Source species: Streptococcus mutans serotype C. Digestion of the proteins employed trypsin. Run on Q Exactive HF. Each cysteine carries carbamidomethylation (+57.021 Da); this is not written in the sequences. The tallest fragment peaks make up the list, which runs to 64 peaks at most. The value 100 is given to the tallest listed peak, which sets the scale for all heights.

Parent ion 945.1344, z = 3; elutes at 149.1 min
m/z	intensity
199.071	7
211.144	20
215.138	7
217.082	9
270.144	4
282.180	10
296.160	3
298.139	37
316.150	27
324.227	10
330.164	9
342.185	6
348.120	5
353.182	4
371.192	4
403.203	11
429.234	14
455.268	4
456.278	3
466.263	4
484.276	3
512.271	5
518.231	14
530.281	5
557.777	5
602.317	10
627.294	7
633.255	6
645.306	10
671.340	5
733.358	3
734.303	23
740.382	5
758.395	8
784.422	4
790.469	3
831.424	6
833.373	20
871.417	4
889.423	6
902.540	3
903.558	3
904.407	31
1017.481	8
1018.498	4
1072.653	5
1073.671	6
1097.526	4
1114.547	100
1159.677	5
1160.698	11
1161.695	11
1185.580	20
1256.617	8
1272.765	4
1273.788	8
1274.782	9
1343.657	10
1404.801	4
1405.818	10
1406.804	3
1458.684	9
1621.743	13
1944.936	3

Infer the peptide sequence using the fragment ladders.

Converting the precursor at m/z 945.1344 (3+) to neutral mass gives 2832.381 Da.

Stepping through the y ions from the C-terminus, beginning from water plus a proton (19.018):
y ion 403.203: +384.185 = unidentified residues
y ion 518.231: +115.028 = D
y ion 633.255: +115.024 = D
y ion 734.303: +101.048 = T
y ion 833.373: +99.070 = V
y ion 904.407: +71.034 = A
y ion 1017.481: +113.074 = L/I
y ion 1114.547: +97.066 = P
y ion 1185.580: +71.033 = A
y ion 1256.617: +71.037 = A
y ion 1343.657: +87.040 = S
y ion 1458.684: +115.027 = D
y ion 1621.743: +163.059 = Y
Difference between MH+ and the last y ion: 1211.65 = unidentified residues

b ladder, starting at 1.007 for a proton, read from the N-terminus:
b2 217.082: +216.075 = a gap (could be D + T, or E + S, in either order)
b3 316.150: +99.068 = V
b4 429.234: +113.084 = L/I
b5 530.281: +101.047 = T
b6 645.306: +115.025 = D
b7 758.395: +113.089 = L/I
b8 889.423: +131.028 = M

Between the cleavages of b 889.423 and y 1621.743, by the precursor mass: 323.23 = unidentified residues

Result: [gap 216.075]VLTDLM[gap 323.23]YDSAAPLAVTDD[gap 384.185], incomplete where a mass is shown. Leu and Ile weigh the same, so both are written L.

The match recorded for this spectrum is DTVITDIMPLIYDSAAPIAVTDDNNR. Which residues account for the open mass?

216.075: DT, 216.075 by calculation
323.23: PLI, 323.221 by calculation
384.185: NNR, 384.187 by calculation
Whole peptide: calculated 2832.385 Da, measured 2832.381.

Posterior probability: 99%
Matched peaks:
mz,ion
199.071,b2-H2O+
211.144,int(PL)
215.138,int(IT)
217.082,b2+
282.180,int(API)
298.139,b3-H2O+
316.150,b3+
324.227,int(PLI)
330.164,int(ITD)
342.185,int(IMP)
403.203,y3+
429.234,b4+
455.268,int(IMPL)
512.271,b5-H2O+
518.231,y4+
530.281,b5+
557.777,y10++
602.317,int(PLIYD)
627.294,b6-H2O+
633.255,y5+
645.306,b6+
734.303,y6+
740.382,b7-H2O+
758.395,b7+
833.373,y7+
871.417,b8-H2O+
889.423,b8+
904.407,y8+
1017.481,y9+
1097.526,y10-NH3+
1114.547,y10+
1185.580,y11+
1256.617,y12+
1343.657,y13+
1458.684,y14+
1621.743,y15+
1944.936,y18+